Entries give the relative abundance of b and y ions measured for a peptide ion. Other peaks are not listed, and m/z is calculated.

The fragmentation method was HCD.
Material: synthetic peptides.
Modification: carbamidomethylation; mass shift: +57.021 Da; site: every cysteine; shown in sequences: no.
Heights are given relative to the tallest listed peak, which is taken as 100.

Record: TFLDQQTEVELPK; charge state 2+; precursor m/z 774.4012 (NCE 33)
147.113 9% y1; 244.166 92% y2; 249.123 100% b2; 357.250 21% y3; 362.207 9% b3; 408.229 1% y7(2+); 472.258 1% y8(2+); 477.234 8% b4; 486.292 16% y4; 536.288 2% y9(2+);
585.361 12% y5; 593.801 1% y10(2+); 605.293 3% b5; 650.343 1% y11(2+); 714.403 9% y6; 733.352 2% b6; 815.451 21% y7; 834.399 1% b7; 943.509 13% y8; 963.442 1% b8;
1062.510 1% b9; 1071.568 8% y9; 1186.595 22% y10; 1191.553 1% b10; 1299.679 13% y11; 1304.637 1% b11; 1446.747 1% y12

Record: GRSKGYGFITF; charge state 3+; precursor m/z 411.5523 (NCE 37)
166.086 100% y1; 214.130 5% b2; 243.643 1% b5(2+); 267.134 12% y2; 301.162 3% b3; 325.174 2% b6(2+); 353.685 5% b7(2+); 427.219 9% b8(2+); 429.257 7% b4; 486.278 8% b5;
649.342 8% b6; 706.363 17% b7; 853.432 17% b8

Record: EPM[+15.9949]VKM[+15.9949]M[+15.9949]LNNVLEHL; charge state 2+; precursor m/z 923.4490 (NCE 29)
269.161 100% y2; 374.138 7% b3; 398.203 33% y3; 473.206 4% b4; 511.287 24% y4; 610.356 7% y5; 687.349 10% y11(2+); 724.399 9% y6; 810.401 10% y13(2+); 838.442 12% y7;
857.902 8% b14(2+); 858.928 21% y14(2+); 951.526 8% y8; 1098.561 7% y9; 1245.597 15% y10; 1373.692 11% y11; 1577.737 5% b13

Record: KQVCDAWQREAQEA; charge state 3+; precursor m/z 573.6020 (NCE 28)
219.098 9% y2; 257.161 3% b2; 258.634 3% b4(2+); 316.147 3% b5(2+); 356.229 6% b3; 444.705 7% b7(2+); 516.260 3% b4; 586.785 6% b9(2+); 631.287 13% b5; 651.306 14% b10(2+);
686.825 51% b11(2+); 702.324 28% b6; 703.337 14% y6; 750.854 100% b12(2+); 815.376 45% b13(2+); 831.396 8% y7; 888.403 6% b7; 1017.475 4% y8

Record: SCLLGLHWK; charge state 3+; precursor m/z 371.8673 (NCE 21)
147.113 4% y1; 235.629 8% y3(2+); 248.070 49% b2; 292.171 1% y4(2+); 320.682 18% y5(2+); 333.192 13% y2; 361.154 8% b3; 377.224 53% y6(2+); 433.766 100% y7(2+); 470.251 17% y3;
513.781 37% y8(2+); 531.260 3% b5; 583.335 5% y4; 640.357 95% y5; 753.441 39% y6; 866.525 1% y7

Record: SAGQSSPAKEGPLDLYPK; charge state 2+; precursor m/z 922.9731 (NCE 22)
147.113 3% y1; 159.076 2% b2; 244.166 100% y2; 344.156 6% b4; 407.229 18% y3; 431.188 4% b5; 518.221 9% b6; 520.313 41% y4; 635.340 5% y5; 663.320 8% b14(2+);
664.366 4% y12(2+); 686.310 3% b8; 707.882 6% y13(2+); 719.862 10% b15(2+); 751.398 6% y14(2+); 801.394 12% b16(2+); 814.405 4% b9; 815.428 4% y15(2+); 843.938 12% y16(2+); 845.477 3% y7;
849.920 2% b17(2+); 902.498 12% y8; 943.448 12% b10; 1000.469 3% b11; 1031.541 7% y9; 1159.636 3% y10; 1210.606 3% b13; 1230.673 2% y11; 1325.633 19% b14; 1327.726 16% y12;
1438.717 6% b15; 1601.781 34% b16

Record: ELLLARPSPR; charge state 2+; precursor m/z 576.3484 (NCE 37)
175.119 51% y1; 243.134 100% b2; 272.172 12% y2; 306.682 4% y5(2+); 342.201 5% y6(2+); 356.218 33% b3; 359.204 3% y3; 398.743 9% y7(2+); 455.285 13% y8(2+); 456.257 71% y4;
469.302 5% b4; 489.293 13% b9(2+); 511.827 57% y9(2+); 612.358 2% y5; 683.395 8% y6; 696.440 15% b6; 796.479 10% y7; 909.563 6% y8; 977.578 6% b9

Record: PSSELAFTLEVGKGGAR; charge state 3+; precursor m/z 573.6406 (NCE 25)
175.119 8% y1; 185.092 33% b2; 272.124 7% b3; 273.161 4% y6(2+); 303.178 3% y3; 322.696 12% y7(2+); 360.199 12% y4; 387.217 5% y8(2+); 401.167 14% b4; 443.759 9% y9(2+);
488.294 3% y5; 494.283 13% y10(2+); 514.251 10% b5; 545.315 30% y6; 567.817 30% y11(2+); 585.288 14% b6; 603.336 50% y12(2+); 644.384 12% y7; 659.878 41% y13(2+); 724.399 26% y14(2+);
732.356 9% b7; 767.915 100% y15(2+); 773.426 17% y8; 811.431 97% y16(2+); 833.404 7% b8; 886.510 7% y9; 987.558 7% y10; 1075.531 5% b10; 1134.627 5% y11

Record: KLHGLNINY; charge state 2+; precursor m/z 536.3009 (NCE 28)
182.081 100% y1; 242.186 19% b2; 296.124 29% y2; 379.245 16% b3; 388.742 29% b7(2+); 445.764 50% b8(2+); 663.394 17% b6; 776.478 39% b7; 830.416 14% y7; 890.521 31% b8